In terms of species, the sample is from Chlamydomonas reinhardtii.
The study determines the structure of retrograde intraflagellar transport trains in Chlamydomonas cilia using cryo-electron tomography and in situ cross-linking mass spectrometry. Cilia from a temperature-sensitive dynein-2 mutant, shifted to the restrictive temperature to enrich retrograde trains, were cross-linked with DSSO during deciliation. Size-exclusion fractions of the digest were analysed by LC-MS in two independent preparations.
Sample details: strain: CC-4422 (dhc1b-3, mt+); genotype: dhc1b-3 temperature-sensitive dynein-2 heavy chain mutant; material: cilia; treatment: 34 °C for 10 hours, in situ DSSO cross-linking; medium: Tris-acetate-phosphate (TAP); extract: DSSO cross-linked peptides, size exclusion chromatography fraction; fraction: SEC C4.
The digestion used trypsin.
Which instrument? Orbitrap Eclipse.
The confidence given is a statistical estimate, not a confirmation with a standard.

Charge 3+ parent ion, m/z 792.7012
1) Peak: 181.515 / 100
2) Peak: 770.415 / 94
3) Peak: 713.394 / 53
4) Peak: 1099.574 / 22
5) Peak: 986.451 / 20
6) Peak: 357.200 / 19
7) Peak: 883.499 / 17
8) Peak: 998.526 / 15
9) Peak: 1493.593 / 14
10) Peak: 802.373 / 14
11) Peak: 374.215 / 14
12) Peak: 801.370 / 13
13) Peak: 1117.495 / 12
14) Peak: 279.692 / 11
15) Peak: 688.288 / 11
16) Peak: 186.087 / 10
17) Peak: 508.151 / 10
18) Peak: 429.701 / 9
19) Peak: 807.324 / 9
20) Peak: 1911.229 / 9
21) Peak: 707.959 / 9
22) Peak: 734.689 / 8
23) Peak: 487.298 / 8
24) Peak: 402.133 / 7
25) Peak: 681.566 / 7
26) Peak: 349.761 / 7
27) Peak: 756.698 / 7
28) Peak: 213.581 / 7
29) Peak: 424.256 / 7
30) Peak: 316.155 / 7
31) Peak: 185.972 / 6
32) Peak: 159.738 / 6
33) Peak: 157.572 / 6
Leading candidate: WAAC[Carbamidomethyl]QALGQMC[Carbamidomethyl]TDLGPELQAR (0.99)
PTMs: carbamidomethylation on C4 and carbamidomethylation on C11; Elemental formula: C99H158N30O32S3; Calculated mass: 2375.0821 Da; Bonds covered: 11 of 20; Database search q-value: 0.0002; Source protein: TOG domain-containing protein (CHLRE_14g633750v5, A0A2K3CZ10); Residues: 437-457; Taxon: Chlamydomonas reinhardtii; Precursor neutral mass: 2375.082 Da; Stretches of unproven order: W1-A6, G8-Q9, P16-E17, Q19-R21
Peak identities: 186.087 int. GQ | 357.200 y6^2 | 374.215 y3 | 487.298 y4 | 508.151 int. MC[Carbamidomethyl]TD | 688.288 b6 | 713.394 y6 | 770.415 y7 | 801.370 b7 | 802.373 b7 13C | 883.499 y8 | 986.451 b9 | 998.526 y9 | 1099.574 y10 | 1117.495 b10 | 1493.593 b13